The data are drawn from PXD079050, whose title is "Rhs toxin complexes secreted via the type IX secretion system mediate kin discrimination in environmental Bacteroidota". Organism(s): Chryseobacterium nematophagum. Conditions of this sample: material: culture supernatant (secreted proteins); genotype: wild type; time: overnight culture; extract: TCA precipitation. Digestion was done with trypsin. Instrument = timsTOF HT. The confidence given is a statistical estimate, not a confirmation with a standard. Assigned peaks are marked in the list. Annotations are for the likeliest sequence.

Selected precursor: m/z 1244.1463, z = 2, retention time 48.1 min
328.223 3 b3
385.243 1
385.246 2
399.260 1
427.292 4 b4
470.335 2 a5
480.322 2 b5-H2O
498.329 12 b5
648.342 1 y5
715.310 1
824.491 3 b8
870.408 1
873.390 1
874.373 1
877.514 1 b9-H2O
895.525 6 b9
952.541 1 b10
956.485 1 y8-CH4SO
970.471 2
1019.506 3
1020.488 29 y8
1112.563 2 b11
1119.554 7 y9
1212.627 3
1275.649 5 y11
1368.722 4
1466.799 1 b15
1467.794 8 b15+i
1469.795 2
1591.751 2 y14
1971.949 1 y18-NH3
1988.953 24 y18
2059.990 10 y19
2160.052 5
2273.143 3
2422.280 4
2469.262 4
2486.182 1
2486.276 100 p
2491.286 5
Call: TLIVAPQTAGC(cam)VGVVPM(ox)QC(cam)LQ(deam)VK via the M+1 peak - very likely
PTMs: carbamidomethylation on C11, oxidation on M17, carbamidomethylation on C19 and deamidation on Q21
Molecular formula: C107H184N28O33S3
Theoretical neutral mass: 2485.2743 Da
Backbone bonds with an ion: 11 of 22
Organism: Chryseobacterium nematophagum
Order not fixed by the main ion series: T1-I3, P6-T8, G13-V14, P16-Q18, C19-K23